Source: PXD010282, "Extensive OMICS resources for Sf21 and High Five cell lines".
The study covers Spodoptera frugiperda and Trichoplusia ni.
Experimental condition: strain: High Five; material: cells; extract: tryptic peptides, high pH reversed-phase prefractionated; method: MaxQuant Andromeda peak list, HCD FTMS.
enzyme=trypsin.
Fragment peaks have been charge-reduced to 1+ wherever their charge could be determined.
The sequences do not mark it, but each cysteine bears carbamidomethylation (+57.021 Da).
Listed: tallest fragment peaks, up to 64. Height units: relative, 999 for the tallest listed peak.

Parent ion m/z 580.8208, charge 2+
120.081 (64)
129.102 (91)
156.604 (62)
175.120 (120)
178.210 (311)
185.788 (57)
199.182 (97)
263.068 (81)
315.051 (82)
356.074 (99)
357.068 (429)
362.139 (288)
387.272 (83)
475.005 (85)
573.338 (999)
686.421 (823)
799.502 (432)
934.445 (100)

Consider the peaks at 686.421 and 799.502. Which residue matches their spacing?
The spacing comes out at 113.081. That corresponds to leucine or isoleucine (L/I), residue mass 113.084.

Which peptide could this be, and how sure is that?
VDM[Oxidation]LLGELVR, confident

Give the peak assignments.
175.120 y1, 387.272 y3, 573.338 y5, 686.421 y6, 799.502 y7, 362.139 b3, 263.068 DM[Oxidation] internal

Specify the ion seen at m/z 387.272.
Assignment for m/z 387.272: y3, i.e. the last 3 residues (LVR), charge 1+.

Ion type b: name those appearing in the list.
b3.

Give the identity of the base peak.
m/z 573.338 is assigned as y5, that is, the last 5 residues (GELVR), charge 1+.